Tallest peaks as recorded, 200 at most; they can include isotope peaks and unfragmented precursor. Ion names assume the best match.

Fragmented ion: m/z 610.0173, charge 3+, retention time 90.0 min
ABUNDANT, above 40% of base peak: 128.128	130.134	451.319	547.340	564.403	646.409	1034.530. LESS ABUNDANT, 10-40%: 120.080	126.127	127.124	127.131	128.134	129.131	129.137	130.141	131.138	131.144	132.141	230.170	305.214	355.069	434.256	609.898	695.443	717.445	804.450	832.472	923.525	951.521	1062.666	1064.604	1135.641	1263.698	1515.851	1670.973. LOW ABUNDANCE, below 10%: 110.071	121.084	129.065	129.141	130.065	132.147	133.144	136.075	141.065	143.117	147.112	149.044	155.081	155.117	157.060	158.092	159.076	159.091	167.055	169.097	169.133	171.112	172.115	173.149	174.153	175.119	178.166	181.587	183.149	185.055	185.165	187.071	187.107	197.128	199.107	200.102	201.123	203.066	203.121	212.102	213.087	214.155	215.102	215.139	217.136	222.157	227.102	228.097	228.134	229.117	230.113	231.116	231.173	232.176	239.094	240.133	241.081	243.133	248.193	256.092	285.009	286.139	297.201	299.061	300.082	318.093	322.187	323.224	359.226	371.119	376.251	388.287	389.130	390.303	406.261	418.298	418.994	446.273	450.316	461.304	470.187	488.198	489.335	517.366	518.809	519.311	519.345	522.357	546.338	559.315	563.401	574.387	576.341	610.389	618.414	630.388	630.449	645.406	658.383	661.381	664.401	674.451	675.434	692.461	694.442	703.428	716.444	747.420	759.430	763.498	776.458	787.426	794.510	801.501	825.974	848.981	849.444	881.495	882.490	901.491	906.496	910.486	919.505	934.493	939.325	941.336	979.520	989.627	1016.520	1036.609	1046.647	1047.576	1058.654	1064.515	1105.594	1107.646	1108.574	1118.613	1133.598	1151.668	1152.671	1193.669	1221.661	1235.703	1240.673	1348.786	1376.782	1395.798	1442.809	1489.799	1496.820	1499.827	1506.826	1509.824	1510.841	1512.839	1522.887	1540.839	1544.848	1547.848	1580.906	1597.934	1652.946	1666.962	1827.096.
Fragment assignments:
- 126.127: tag reporter
- 127.124: tag reporter
- 127.131: tag reporter
- 128.128: tag reporter
- 128.134: tag reporter
- 129.131: tag reporter
- 129.137: tag reporter
- 129.141: tag reporter
- 130.134: tag reporter
- 130.141: tag reporter
- 131.138: tag reporter
- 131.144: tag reporter
- 132.141: tag reporter
- 132.147: tag reporter
- 133.144: tag reporter
- 143.117: VA-CO internal
- 159.076: AD-CO internal
- 171.112: VA internal
- 185.055: DS-H2O internal
- 187.071: AD internal
- 187.107: DV-CO internal
- 203.066: DS internal
- 203.121: VM-CO internal
- 215.102: DV internal
- 231.116: VM internal
- 286.139: VAD internal
- 300.082: DSD-H2O internal
- 305.214: cleaved tag
- 318.093: DSD internal
- 389.130: ADSD internal
- 406.261: a(1)
- 434.256: b(1)
- 451.319: y(1)
- 519.345: a(2)
- 547.340: b(2)
- 564.403: y(2)
- 618.414: a(3)
- 646.409: b(3)
- 695.443: y(3)
- 717.445: b(4)
- 794.510: y(4)
- 832.472: b(5)
- 901.491: b(6)-H2O
- 919.505: b(6)
- 1016.520: b(7)-H2O
- 1034.530: b(7)
- 1133.598: b(8)
- 1263.698: y(9)-H2O
- 1376.782: y(10)-H2O
Peptide: (tmtpro)-EIVADSDVMLK(tmtpro) (confidence 0.99)
PTMs: a TMTpro tag on the N-terminus and a TMTpro tag on K11; Mass error: -0.4 ppm; Explained intensity: 64%; Bonds covered: 10 of 10; Measured neutral mass: 1827.030 Da
Probably mixed in: (tmtpro)-RDVEFLAQLK(tmtpro), charge 3, m/z 609.70; its peaks: b(2) 576.341, y(3) 692.461, y(4) 763.498, b(4) 804.450, b(5) 951.521, b(6) 1064.604, b(7) 1135.641

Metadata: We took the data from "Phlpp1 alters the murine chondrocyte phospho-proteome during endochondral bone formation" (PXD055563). Organism of origin: Mus musculus. Sample conditions: material: chondrocytes; extract: total protein (unenriched); fraction: 10. Digestion enzyme: trypsin. MS used: Orbitrap Fusion Lumos.